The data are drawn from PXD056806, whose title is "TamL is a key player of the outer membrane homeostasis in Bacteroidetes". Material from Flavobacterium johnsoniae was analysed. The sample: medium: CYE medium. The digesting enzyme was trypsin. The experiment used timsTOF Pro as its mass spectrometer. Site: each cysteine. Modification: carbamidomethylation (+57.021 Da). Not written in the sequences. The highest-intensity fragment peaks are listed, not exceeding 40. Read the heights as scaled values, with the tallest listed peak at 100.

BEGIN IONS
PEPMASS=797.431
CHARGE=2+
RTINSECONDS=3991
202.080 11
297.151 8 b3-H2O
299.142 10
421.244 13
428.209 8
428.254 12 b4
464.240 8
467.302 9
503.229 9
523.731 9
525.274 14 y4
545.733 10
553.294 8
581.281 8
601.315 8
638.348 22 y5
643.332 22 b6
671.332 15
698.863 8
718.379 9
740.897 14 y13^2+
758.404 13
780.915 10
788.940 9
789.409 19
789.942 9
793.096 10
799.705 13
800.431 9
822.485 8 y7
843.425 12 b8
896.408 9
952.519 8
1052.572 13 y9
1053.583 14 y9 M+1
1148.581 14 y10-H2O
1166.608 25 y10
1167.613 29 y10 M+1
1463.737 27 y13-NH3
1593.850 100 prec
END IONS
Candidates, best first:
1. ISNLNTEAILNYTK	tentative
2. LSNLNTEAILNYTK	tentative
Observed mass: 1592.847 Da